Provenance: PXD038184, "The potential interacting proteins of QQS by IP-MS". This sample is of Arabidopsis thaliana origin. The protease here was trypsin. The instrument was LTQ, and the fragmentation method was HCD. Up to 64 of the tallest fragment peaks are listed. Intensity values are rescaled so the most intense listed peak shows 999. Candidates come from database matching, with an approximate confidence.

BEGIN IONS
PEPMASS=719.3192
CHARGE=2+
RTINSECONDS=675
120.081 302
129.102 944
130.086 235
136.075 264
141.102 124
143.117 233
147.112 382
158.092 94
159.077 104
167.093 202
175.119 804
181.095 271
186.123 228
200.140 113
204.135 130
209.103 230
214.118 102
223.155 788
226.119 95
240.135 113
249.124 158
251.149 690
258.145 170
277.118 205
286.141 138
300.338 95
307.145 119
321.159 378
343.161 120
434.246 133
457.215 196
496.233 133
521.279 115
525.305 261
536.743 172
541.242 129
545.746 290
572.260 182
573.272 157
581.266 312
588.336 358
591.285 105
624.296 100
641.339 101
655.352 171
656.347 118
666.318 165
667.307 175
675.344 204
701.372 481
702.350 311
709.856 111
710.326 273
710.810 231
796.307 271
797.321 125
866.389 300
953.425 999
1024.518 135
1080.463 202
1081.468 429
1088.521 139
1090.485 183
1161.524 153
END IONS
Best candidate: FEAHSNQQFC[+71.0371]R
Match probability: 75%
Precursor neutral mass: 1436.624 Da
Peaks accounted for: {"y7": 953.425, "y1": 175.119, "y9^2": 581.266, "imm F": 120.081, "y6": 866.389, "y8^2": 545.746, "parent-17^2": 710.810, "b2": 277.118, "y8": 1090.485, "y9-18^2": 572.260, "y8-18^2": 536.743, "a2": 249.124, "y9": 1161.524, "y3": 496.233, "b7-17": 797.321, "y4": 624.296, "y1-17": 158.092}